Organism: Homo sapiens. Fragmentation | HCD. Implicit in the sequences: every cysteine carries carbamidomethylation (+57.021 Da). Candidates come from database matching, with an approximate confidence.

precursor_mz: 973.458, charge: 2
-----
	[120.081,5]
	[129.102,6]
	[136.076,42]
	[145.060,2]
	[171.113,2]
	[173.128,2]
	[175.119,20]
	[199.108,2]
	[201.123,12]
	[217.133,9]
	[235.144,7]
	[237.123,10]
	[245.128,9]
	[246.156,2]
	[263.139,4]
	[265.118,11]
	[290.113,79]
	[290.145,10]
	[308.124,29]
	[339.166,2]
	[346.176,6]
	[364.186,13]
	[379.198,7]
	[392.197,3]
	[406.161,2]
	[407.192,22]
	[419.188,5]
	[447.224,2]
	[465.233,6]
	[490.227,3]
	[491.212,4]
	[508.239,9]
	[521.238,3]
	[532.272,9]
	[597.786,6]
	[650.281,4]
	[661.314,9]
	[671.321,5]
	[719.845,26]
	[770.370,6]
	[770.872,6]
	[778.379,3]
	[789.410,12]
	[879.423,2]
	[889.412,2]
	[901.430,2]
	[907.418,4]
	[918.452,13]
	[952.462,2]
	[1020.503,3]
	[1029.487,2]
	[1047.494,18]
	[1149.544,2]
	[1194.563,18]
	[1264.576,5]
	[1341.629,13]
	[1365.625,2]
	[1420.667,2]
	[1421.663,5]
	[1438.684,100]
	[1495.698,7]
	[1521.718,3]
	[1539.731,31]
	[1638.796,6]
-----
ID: [Carbamyl]-TYVTPFFEEKEIEDR
Certainty: 0.99
Modifications: carbamylation on the N-terminus
Molecular formula: C88H128N20O30
Precursor neutral mass: 1944.901 Da
Fragment annotation: 175.119 y1; 290.145 y2; 419.188 y3; 532.272 y4; 661.314 y5; 789.410 y6; 918.452 y7; 1047.494 y8; 1194.563 y9; 597.786 y9++; 1341.629 y10; 671.321 y10++; 1438.684 y11; 719.845 y11++; 1539.731 y12; 770.370 y12++; 1638.796 y13; 901.430 y14++; 145.060 b1; 308.124 b2; 407.192 b3; 508.239 b4; 1029.487 y8-H2O; 1420.667 y11-H2O; 1421.663 y11-NH3; 1521.718 y12-H2O; 290.113 b2-H2O; 490.227 b4-H2O; 379.198 a3; 171.113 int TP-CO; 173.128 int VT-CO; 199.108 int TP; 201.123 int VT; 217.133 int PF-CO; 235.144 int YV-CO; 245.128 int PF; 263.139 int YV; 346.176 int TPF; 364.186 int YVT; 392.197 int PFF; 406.161 int FEE; 521.238 int PFFE; 650.281 int PFFEE; 778.379 int PFFEEK; 120.081 imm(F); 136.076 imm(Y); 770.872 y12++ iso1